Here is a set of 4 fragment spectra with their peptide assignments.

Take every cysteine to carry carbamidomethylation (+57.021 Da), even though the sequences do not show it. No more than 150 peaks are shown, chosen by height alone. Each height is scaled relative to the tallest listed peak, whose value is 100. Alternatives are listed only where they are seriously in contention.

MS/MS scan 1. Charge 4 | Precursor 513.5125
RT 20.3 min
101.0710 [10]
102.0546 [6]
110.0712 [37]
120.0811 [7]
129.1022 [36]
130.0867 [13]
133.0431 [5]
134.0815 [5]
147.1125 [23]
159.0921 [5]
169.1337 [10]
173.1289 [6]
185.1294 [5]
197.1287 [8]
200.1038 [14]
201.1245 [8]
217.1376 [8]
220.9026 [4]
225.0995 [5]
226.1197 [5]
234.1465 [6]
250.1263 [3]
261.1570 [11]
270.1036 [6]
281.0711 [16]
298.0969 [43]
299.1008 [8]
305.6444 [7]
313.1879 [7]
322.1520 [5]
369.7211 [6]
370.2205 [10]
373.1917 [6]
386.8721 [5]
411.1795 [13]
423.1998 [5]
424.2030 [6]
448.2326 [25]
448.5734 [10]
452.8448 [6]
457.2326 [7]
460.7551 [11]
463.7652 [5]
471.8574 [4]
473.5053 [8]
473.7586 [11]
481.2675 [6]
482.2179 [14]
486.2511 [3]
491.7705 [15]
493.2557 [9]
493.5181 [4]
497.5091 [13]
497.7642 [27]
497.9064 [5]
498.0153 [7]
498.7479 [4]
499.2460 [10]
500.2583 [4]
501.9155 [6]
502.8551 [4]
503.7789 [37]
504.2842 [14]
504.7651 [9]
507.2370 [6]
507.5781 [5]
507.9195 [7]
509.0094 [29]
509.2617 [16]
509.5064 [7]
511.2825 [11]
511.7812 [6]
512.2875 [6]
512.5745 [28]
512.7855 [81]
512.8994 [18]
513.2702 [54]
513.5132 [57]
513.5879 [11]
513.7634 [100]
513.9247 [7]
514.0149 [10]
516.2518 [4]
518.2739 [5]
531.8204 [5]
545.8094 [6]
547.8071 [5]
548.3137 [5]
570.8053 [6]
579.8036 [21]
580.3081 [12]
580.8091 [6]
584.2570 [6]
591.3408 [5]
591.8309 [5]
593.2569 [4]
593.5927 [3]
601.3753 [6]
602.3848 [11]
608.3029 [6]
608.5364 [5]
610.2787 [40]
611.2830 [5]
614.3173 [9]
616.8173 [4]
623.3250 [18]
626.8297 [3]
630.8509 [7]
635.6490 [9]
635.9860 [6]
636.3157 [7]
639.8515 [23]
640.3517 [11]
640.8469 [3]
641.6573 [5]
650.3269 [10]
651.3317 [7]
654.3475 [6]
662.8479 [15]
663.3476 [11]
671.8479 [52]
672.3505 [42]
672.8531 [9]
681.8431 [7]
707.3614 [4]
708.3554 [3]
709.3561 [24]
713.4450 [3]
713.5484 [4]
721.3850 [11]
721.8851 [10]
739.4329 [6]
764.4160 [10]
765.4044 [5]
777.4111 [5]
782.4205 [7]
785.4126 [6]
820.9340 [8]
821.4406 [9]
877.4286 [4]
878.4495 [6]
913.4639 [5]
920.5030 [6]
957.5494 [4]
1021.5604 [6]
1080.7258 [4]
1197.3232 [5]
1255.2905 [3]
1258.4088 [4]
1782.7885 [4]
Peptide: CHLAQVPSHTVVARSM[Oxidation]GGK - very strong
PTMs: oxidation on M16 | Measured neutral mass: 2050.021 Da
Peak assignments: imm. Q at 101.0710, imm. H at 110.0712, y1-H2O at 129.1022, y1-NH3 at 130.0867, a1 at 133.0431, y1 at 147.1125, VP-CO internal at 169.1337, TV-CO internal at 173.1289, LA internal at 185.1294, VP internal at 197.1287, AQ internal at 200.1038, TV internal at 201.1245, SH internal at 225.0995, y3 at 261.1570, a2 at 270.1036, b2 at 298.0969, b2 13C at 299.1008, b5++ at 305.6444, LAQ internal at 313.1879, PSH internal at 322.1520, y11+++ at 386.8721, b3 at 411.1795, PSHT internal at 423.1998, y13+++ at 448.2326, y9++ at 460.7551, y18++++ at 473.5053, y18++++ 13C at 473.7586, y14+++ at 481.2675, b4 at 482.2179, b9-NH3++ at 507.2370, parent-H2O++++ at 509.0094, parent-NH3++++ at 509.2617, y10++ at 511.2825, y10++ 13C at 511.7812, y10++ 13C2 at 512.2875, parent++++ at 513.5132, parent++++ 13C at 513.7634, parent++++ 13C2 at 514.0149, y11-CH4SO++ at 547.8071, y11-CH4SO++ 13C at 548.3137, y11-H2O++ at 570.8053, y11++ at 579.8036, y11++ 13C at 580.3081, y11++ 13C2 at 580.8091, b5-NH3 at 593.2569, b5 at 610.2787, b5 13C at 611.2830, y12-H2O++ at 614.3173, y12++ at 623.3250, b18+++ at 635.6490, b18+++ 13C at 635.9860, b18+++ 13C2 at 636.3157, y13-CH4SO++ at 639.8515, y13-CH4SO++ 13C at 640.3517, y13-H2O++ at 662.8479, y13-H2O++ 13C at 663.3476, y13++ at 671.8479, y13++ 13C at 672.3505, y13++ 13C2 at 672.8531, b6 at 709.3561, y14++ at 721.3850, y14++ 13C at 721.8851, y15++ at 785.4126, y16++ at 820.9340, y8 at 821.4406, y9 at 920.5030, y10-CH4SO at 957.5494, y10 at 1021.5604

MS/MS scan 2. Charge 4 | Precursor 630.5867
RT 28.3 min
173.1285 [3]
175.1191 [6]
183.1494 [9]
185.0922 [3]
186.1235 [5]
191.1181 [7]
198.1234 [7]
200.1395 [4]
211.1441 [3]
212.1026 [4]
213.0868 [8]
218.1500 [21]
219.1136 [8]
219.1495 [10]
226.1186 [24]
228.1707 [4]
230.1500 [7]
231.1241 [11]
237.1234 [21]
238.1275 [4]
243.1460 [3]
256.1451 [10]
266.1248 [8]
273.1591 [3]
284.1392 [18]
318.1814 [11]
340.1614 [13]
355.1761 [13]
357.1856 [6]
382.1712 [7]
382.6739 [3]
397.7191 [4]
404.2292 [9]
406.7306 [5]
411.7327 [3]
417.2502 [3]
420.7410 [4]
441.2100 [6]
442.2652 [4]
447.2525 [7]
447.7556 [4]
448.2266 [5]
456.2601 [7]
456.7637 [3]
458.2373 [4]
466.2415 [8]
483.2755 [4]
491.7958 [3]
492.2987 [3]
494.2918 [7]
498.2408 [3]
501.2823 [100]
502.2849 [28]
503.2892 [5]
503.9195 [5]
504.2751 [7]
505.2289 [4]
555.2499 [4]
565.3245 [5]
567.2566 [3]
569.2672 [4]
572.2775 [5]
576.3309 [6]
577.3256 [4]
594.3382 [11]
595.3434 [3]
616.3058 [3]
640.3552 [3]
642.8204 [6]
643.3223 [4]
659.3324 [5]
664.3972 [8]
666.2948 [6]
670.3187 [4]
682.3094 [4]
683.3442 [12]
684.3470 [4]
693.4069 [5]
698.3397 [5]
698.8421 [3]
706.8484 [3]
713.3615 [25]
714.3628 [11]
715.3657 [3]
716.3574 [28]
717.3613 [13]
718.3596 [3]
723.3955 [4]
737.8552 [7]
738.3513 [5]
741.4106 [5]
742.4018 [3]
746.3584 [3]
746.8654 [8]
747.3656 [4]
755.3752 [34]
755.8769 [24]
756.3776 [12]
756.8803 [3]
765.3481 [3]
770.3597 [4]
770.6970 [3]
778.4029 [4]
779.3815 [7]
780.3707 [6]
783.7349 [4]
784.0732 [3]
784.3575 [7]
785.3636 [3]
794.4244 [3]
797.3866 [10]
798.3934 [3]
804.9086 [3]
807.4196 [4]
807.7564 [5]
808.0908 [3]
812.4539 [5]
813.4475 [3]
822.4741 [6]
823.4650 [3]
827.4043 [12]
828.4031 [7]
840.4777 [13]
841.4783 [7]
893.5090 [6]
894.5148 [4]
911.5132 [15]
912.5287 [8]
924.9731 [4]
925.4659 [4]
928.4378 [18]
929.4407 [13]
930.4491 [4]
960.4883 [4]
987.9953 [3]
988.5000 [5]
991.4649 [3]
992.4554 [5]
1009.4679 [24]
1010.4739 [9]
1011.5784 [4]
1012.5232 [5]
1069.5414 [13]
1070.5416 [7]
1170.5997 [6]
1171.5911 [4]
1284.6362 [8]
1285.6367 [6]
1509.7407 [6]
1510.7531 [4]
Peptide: VAFVKHQTVPQNTGGKNPDPWAK - very strong
PTMs: none | Measured neutral mass: 2518.318 Da
Peak assignments: y2-H2O at 200.1395, y2 at 218.1500, GGK internal at 243.1460, b3 at 318.1814, PQN internal at 340.1614, PWA internal at 355.1761, y6++ at 357.1856, y3 at 404.2292, b4 at 417.2502, PQNT internal at 441.2100, b8-H2O++ at 447.2525, b8-H2O++ 13C at 447.7556, b8++ at 456.2601, b8++ 13C at 456.7637, HQTV internal at 466.2415, y4 at 501.2823, y4 13C at 502.2849, y4 13C2 at 503.2892, y14+++ at 503.9195, PQNTGG internal at 555.2499, PDPWA internal at 567.2566, y5 at 616.3058, y12++ at 642.8204, y12++ 13C at 643.3223, b6-H2O at 664.3972, y13-NH3++ at 698.3397, y13-NH3++ 13C at 698.8421, y13++ at 706.8484, y6 at 713.3615, y6 13C at 714.3628, y6 13C2 at 715.3657, y14-NH3++ at 746.8654, y14-NH3++ 13C at 747.3656, y14++ at 755.3752, y14++ 13C at 755.8769, y14++ 13C2 at 756.3776, y14++ 13C3 at 756.8803, y21+++ at 783.7349, y21+++ 13C at 784.0732, y15++ at 804.9086, y22+++ at 807.4196, y22+++ 13C at 807.7564, y22+++ 13C2 at 808.0908, y7 at 827.4043, y7 13C at 828.4031, b8 at 911.5132, y18++ at 987.9953, y18++ 13C at 988.5000, y9 at 1012.5232, y10 at 1069.5414, y10 13C at 1070.5416, y11 at 1170.5997, y12 at 1284.6362, y12 13C at 1285.6367, y14 at 1509.7407, y14 13C at 1510.7531

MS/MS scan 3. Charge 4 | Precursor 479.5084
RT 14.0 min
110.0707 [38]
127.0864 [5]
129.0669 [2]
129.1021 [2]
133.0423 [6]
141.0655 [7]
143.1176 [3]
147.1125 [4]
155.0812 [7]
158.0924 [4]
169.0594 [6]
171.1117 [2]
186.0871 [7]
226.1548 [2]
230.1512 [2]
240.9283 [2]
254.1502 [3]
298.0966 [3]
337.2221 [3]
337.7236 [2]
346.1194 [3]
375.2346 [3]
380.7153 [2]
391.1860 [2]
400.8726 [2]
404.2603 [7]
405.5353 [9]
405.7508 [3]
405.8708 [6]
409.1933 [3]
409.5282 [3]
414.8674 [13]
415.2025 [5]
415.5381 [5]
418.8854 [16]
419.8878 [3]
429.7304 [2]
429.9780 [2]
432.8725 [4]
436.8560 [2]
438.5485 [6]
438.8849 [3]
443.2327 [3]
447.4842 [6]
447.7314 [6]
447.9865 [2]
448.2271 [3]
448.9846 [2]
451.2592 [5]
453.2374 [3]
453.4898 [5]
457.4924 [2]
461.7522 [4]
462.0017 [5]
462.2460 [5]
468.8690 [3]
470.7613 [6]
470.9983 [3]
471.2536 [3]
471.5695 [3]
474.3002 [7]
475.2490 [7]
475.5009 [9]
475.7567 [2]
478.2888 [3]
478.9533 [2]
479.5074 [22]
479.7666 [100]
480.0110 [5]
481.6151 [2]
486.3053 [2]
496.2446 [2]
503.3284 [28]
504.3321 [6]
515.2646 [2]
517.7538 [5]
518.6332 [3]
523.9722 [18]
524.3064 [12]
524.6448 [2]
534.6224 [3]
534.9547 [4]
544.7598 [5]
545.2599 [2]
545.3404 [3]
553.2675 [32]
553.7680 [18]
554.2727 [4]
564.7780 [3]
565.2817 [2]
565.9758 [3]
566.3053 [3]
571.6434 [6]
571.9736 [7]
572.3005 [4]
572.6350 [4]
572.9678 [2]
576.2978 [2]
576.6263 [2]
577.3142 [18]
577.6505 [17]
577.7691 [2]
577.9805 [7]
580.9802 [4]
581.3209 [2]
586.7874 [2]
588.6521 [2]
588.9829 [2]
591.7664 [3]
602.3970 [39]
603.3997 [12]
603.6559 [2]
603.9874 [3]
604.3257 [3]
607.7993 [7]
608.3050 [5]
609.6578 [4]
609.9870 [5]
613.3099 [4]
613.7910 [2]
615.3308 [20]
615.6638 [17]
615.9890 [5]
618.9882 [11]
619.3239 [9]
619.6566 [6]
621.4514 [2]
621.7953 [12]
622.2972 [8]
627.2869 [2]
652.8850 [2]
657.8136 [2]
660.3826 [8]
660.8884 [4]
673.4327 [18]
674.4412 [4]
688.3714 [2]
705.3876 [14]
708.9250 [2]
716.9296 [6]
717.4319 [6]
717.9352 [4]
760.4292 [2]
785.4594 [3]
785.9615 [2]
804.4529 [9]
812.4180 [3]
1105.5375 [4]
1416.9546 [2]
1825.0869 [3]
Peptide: ANCHLARAPNHAVVTRK - very strong
PTMs: only the fixed ones | Measured neutral mass: 1914.004 Da
Peak assignments: imm. H at 110.0707, y1-H2O at 129.1021, imm. C(cam) at 133.0423, AV-CO internal at 143.1176, y1 at 147.1125, a2 at 158.0924, b2-NH3 at 169.0594, AV internal at 171.1117, b2 at 186.0871, CH internal at 298.0966, y6++ at 337.2221, y6++ 13C at 337.7236, b3 at 346.1194, y3 at 404.2603, y7++ at 405.7508, b11+++ at 414.8674, b11+++ 13C at 415.2025, b11+++ 13C2 at 415.5381, b12+++ at 438.5485, b12+++ 13C at 438.8849, y16++++ at 461.7522, y16++++ 13C at 462.0017, b13+++ at 471.5695, parent-NH3++++ at 475.2490, parent-NH3++++ 13C at 475.5009, HLAR internal at 478.2888, parent++++ at 479.5074, y4-NH3 at 486.3053, b9++ at 496.2446, y4 at 503.3284, y4 13C at 504.3321, y14+++ at 523.9722, y14+++ 13C at 524.3064, y14+++ 13C2 at 524.6448, b10-NH3++ at 544.7598, b10-NH3++ 13C at 545.2599, b10++ at 553.2675, b10++ 13C at 553.7680, b10++ 13C2 at 554.2727, y15+++ at 577.3142, y15+++ 13C at 577.6505, y15+++ 13C2 at 577.9805, y5 at 602.3970, y5 13C at 603.3997, y16+++ at 615.3308, y16+++ 13C at 615.6638, b11++ at 621.7953, b11++ 13C at 622.2972, y12++ at 660.3826, y12++ 13C at 660.8884, y6 at 673.4327, y6 13C at 674.4412, y13++ at 716.9296, y13++ 13C at 717.4319, y13++ 13C2 at 717.9352, y14++ at 785.4594, y14++ 13C at 785.9615, b10 at 1105.5375

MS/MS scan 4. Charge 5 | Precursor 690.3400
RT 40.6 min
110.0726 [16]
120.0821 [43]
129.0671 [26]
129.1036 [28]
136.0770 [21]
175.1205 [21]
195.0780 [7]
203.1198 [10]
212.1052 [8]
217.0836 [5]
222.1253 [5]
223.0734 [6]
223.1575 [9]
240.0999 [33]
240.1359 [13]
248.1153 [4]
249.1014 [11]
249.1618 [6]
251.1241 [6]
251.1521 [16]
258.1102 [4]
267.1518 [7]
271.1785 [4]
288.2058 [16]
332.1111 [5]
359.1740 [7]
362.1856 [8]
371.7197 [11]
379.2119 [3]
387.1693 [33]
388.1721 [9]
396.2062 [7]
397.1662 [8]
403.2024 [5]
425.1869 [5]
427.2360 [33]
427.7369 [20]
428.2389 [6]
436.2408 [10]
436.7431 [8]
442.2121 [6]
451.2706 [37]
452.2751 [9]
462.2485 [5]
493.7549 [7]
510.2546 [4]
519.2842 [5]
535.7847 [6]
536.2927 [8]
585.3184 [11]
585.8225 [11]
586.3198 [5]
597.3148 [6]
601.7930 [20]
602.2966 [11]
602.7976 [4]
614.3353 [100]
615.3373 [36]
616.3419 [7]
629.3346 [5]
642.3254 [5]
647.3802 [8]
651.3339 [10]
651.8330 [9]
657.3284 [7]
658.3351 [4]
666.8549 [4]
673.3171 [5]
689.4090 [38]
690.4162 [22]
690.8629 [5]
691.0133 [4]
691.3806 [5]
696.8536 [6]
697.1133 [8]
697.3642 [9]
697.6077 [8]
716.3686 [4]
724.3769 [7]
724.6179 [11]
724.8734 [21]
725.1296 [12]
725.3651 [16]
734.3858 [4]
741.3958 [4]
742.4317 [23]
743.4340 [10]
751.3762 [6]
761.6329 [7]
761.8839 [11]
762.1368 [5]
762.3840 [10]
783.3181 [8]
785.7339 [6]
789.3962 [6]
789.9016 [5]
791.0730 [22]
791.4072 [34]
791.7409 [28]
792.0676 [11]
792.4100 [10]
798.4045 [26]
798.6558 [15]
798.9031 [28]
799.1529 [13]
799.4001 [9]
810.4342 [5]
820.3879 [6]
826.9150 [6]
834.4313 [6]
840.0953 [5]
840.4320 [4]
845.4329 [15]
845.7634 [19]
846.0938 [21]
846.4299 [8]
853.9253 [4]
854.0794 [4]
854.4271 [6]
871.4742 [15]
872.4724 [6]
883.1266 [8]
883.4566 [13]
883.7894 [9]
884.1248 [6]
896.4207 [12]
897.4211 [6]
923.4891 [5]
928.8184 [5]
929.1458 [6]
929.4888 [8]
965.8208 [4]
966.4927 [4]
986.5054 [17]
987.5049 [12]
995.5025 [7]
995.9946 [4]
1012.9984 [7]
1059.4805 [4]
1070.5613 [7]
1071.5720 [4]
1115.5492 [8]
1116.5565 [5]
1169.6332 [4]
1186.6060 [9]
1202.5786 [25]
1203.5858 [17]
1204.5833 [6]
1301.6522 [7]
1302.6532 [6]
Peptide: [Carbamyl]-FDQLVQRAAEEKHKEFFVSEDEKYYLR - strong
PTMs: carbamylation on the N-terminus | Measured neutral mass: 3446.664 Da
Peak assignments: imm. H at 110.0726, imm. F at 120.0821, imm. Y at 136.0770, y1 at 175.1205, SE internal at 217.0836, y2-NH3 at 271.1785, y2 at 288.2058, SED internal at 332.1111, y5++ at 371.7197, y6-H2O++ at 427.2360, y6-H2O++ 13C at 427.7369, y6-H2O++ 13C2 at 428.2389, y6++ at 436.2408, y6++ 13C at 436.7431, y3 at 451.2706, y3 13C at 452.2751, y7++ at 493.7549, y4-NH3 at 597.3148, y9++ at 601.7930, y9++ 13C at 602.2966, y9++ 13C2 at 602.7976, y4 at 614.3353, y4 13C at 615.3373, y4 13C2 at 616.3419, y25^5 at 629.3346, y10-H2O++ at 642.3254, y10++ at 651.3339, y10++ 13C at 651.8330, b17+++ at 716.3686, y5 at 742.4317, y5 13C at 743.4340, b13-H2O++ at 789.3962, b13-H2O++ 13C at 789.9016, b13++ at 798.4045, b13++ 13C at 798.9031, b13++ 13C2 at 799.4001, y20+++ at 840.0953, y20+++ 13C at 840.4320, y6 at 871.4742, y6 13C at 872.4724, y7 at 986.5054, y7 13C at 987.5049, y15++ at 995.5025, y8 at 1115.5492, y8 13C at 1116.5565, y9 at 1202.5786, y9 13C at 1203.5858, y9 13C2 at 1204.5833, y10 at 1301.6522, y10 13C at 1302.6532

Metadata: The biological material was derived from Homo sapiens. Tandem mass spectra were obtained by HCD.